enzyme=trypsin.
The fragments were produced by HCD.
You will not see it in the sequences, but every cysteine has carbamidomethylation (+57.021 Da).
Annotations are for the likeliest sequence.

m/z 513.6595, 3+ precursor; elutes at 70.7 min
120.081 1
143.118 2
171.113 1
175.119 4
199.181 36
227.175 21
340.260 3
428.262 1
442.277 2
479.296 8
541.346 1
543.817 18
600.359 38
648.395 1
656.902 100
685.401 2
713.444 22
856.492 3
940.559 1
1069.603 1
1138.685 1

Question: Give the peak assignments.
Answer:
175.12 y1
199.18 a2
227.18 b2
340.26 b3
442.28 int(ATIR)
479.30 y8²⁺
543.82 y9²⁺
600.36 y10²⁺
656.90 y11²⁺
713.44 y12²⁺
940.56 y8-NH3
1069.60 y9-NH3

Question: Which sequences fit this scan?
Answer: LLLLEATIREVLR 99%